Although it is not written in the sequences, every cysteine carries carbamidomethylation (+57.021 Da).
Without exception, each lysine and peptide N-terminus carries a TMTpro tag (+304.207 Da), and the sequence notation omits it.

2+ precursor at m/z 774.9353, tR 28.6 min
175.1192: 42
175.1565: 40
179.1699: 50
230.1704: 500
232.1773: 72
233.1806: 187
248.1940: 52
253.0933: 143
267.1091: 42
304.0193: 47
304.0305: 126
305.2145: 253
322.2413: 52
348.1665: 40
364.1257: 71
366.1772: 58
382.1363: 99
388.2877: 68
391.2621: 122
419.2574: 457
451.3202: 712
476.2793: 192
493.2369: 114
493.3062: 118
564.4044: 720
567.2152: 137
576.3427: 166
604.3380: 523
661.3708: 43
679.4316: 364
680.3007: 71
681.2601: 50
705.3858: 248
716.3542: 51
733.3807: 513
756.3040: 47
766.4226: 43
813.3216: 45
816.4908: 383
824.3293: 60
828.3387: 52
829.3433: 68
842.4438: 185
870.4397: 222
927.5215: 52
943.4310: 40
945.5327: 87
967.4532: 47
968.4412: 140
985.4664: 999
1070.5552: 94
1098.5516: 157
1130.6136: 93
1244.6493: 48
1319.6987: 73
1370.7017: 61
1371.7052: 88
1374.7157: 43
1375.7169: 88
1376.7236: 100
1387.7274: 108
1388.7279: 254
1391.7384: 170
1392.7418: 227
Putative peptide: NGQEHDIK
Probability correct: 0.99
Formula: C54[13C]14H111N15[15N]4O21 | Mass error: +0.5 ppm | Cleavages seen: 7 of 7 | Species: Rattus norvegicus | Order taken from the database: none
Interpreted peaks: 451.3202 is y(1), 564.4044 is y(2), 679.4316 is y(3), 816.4908 is y(4), 945.5327 is y(5), 1130.6136 is y(7), 419.2574 is b(1), 476.2793 is b(2), 604.3380 is b(3), 733.3807 is b(4), 870.4397 is b(5), 985.4664 is b(6), 493.2369 is b(6)^2+, 1098.5516 is b(7), 927.5215 is y(5)-H2O, 716.3542 is b(4)-NH3, 967.4532 is b(6)-H2O, 968.4412 is b(6)-NH3, 391.2621 is a(1), 576.3427 is a(3), 705.3858 is a(4), 842.4438 is a(5), 1070.5552 is a(7), 766.4226 is prec-NH3^2+, 253.0933 is internal-HD, 267.1091 is internal-EH, 364.1257 is internal-EHD-H2O, 366.1772 is internal-HDI, 382.1363 is internal-EHD, 305.2145 is cleaved tag

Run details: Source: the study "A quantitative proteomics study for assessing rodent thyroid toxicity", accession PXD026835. This one is from Rattus norvegicus. Experimental condition: strain: Wistar (RjHan:WI), male; material: liver; fraction: 1. For digestion, trypsin was used. For these measurements the instrument was Q Exactive HF and fragmentation was done by HCD.